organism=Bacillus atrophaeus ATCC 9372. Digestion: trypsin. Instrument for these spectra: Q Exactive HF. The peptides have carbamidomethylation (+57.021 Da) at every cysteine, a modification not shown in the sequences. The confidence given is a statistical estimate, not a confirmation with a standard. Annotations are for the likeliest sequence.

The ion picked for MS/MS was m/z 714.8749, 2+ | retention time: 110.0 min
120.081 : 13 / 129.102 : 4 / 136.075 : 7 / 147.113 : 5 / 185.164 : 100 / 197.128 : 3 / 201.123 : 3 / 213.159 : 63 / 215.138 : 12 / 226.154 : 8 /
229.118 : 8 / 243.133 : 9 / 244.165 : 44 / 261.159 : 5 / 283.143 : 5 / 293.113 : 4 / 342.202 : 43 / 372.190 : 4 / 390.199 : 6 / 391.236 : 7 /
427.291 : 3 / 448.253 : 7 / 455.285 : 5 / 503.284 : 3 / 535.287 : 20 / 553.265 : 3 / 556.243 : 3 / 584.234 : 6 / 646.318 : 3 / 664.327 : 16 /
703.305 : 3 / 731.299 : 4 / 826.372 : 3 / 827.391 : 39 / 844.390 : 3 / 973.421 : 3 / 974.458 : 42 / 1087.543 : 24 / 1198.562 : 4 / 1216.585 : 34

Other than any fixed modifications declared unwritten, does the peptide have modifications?
None.

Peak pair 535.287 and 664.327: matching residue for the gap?
Measured gap 129.040 versus residue mass 129.043: a match to glutamate (E).

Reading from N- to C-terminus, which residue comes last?
K, lysine.

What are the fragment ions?
185.164 (a2), 213.159 (b2), 244.165 (y2), 342.202 (b3), 974.458 (y8), 827.391 (y7), 1216.585 (y10), 1087.543 (y9), 535.287 (y5), 664.327 (y6), 120.081 (imm(F)), 215.138 (EL-CO internal), 243.133 (EL internal), 226.154 (y2-H2O), 229.118 (VE internal), 391.236 (y3), 136.075 (imm(Y)), 448.253 (y4), 390.199 (ELF internal), 147.113 (y1), 455.285 (b4), 261.159 (LF internal), 129.102 (y1-H2O), 293.113 (YE internal), 372.190 (ELF-H2O internal), 427.291 (a4), 201.123 (VE-CO internal), 646.318 (y6-H2O), 553.265 (ELFY internal)

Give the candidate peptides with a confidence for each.
LVELFYESGFPK (confidence 99%)

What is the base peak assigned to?
That's a2 at m/z 185.164, in other words the first 2 residues (LV), charge 1+, minus CO.

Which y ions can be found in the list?
y1, y2, y3, y4, y5, y6, y7, y8, y9 and y10.

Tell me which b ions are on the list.
b2, b3 and b4.